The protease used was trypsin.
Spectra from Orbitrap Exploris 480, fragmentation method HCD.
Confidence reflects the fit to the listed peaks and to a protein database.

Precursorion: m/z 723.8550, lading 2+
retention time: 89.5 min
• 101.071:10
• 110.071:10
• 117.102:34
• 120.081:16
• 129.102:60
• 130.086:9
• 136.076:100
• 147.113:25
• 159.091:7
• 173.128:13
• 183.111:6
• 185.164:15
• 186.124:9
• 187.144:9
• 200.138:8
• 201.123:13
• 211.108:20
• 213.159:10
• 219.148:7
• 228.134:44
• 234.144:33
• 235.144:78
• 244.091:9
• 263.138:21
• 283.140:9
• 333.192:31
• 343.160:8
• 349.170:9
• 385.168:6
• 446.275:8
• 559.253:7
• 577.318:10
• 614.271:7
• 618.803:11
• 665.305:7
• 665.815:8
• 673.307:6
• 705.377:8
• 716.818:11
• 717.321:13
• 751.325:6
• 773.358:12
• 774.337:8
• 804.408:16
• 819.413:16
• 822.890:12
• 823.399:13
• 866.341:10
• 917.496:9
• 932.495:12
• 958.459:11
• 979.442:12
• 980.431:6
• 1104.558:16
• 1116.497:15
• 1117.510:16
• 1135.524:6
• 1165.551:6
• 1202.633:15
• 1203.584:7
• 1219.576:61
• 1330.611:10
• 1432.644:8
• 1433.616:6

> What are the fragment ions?
y1 +K at 147.113; y2 +W at 333.192; y3 +I at 446.275; y4 +M at 577.318; y5 +Q at 705.377; y6 +N at 819.413; y7 +L at 932.495; y9 +GD at 1104.558; y10 +D at 1219.576; b2 +VQ at 228.134; b3 +D at 343.160; y1-H2O at 129.102; y1-NH3 at 130.086; y11-NH3 at 1330.611; y11-H2O++ at 665.305; y11-NH3++ at 665.815; b2-NH3 at 211.108; a2 at 200.138; Imm-Q at 101.071; Imm-W at 159.091

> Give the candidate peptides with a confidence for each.
VQDGDLNQMIWK
How sure: 0.99
Other contenders: nothing close
Probably mixed in: YVDGKPSEATSIVLSTQHLDESWDSK, charge 4, m/z 723.85; its peaks: y2 at 234.144; b2 at 263.138; y3 at 349.170; y6 at 751.325; y8 at 979.442; y9 at 1116.497; b11 at 1135.524